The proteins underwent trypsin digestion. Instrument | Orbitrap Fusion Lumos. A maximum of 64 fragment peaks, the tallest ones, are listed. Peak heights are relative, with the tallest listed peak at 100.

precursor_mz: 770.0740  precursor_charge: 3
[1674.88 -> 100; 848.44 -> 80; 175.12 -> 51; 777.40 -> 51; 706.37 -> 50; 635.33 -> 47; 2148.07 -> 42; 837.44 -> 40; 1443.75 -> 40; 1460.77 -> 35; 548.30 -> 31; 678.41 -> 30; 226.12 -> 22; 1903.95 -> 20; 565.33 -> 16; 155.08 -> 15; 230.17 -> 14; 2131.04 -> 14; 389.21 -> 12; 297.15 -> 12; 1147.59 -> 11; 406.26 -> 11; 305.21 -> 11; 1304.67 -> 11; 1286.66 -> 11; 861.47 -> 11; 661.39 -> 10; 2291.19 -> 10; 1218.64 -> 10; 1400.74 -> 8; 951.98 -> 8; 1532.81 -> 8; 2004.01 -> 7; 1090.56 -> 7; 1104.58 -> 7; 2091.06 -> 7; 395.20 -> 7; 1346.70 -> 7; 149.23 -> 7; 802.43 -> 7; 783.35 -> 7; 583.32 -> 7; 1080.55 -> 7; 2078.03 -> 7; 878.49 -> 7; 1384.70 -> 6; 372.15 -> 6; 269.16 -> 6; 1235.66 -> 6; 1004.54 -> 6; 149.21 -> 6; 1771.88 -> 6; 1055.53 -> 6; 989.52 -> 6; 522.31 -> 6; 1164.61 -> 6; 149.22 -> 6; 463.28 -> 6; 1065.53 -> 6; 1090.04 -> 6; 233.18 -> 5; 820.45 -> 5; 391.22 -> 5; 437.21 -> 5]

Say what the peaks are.
- 848.44: b7+
- 175.12: y1+
- 777.40: b6+
- 706.37: b5+
- 635.33: b4+
- 837.44: y17++
- 1443.75: y14-NH3+
- 1460.77: y14+
- 548.30: y4-NH3+
- 678.41: y5+
- 226.12: APG internal
- 565.33: y4+
- 155.08: PG internal
- 297.15: AAPG internal
- 1147.59: y10-NH3+
- 406.26: b1+
- 305.21: tag ion
- 861.47: y7-NH3+
- 661.39: y5-NH3+
- 1218.64: y11-NH3+
- 951.98: y20++
- 1090.56: y9-NH3+
- 1346.70: y13-NH3+
- 878.49: y7+
- 1235.66: y11+
- 1771.88: y18-NH3+
- 1055.53: b10-H2O+
- 989.52: y8-NH3+
- 1164.61: y10+
- 463.28: b2+
- 820.45: a7+
- 391.22: PHR internal

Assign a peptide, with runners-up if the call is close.
#1 (+304.21)-TGGDAAAPGAAGTQAELPHRR: 99%

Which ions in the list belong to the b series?
b1, b2, b4, b5, b6 and b7.

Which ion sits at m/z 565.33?
The signal at m/z 565.33 is annotated y4+: the last 4 residues (PHRR), charge 1+.

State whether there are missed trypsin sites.
1, on the C-terminal side of R20.

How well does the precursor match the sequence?
Referenced to the computed m/z of 770.0741, the error is -0.1 ppm.